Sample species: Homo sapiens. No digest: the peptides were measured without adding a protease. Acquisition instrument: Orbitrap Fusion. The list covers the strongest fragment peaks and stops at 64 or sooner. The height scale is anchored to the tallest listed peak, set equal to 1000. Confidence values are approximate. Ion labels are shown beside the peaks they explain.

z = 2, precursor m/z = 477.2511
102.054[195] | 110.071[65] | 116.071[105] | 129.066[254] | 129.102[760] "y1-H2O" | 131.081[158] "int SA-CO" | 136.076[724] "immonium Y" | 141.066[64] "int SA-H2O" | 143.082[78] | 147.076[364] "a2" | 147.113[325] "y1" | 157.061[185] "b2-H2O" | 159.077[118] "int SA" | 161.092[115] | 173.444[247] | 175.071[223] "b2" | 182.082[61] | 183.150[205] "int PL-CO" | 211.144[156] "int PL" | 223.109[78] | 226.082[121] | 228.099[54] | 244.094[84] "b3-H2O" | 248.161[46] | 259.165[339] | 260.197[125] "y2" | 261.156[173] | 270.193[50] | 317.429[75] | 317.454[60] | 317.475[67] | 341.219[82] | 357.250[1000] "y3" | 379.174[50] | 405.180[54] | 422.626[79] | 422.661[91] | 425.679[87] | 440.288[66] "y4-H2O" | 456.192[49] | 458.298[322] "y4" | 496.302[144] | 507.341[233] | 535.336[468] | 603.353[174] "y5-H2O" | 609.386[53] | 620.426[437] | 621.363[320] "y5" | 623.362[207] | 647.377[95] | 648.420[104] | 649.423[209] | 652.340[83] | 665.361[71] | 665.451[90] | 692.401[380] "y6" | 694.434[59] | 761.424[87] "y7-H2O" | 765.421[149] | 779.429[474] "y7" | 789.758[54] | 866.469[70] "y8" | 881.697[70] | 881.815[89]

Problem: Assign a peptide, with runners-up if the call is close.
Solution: SSSAYTPLK, probability 0.99

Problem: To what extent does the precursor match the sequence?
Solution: Calculation gives m/z 477.2506, hence an error of +1.1 ppm.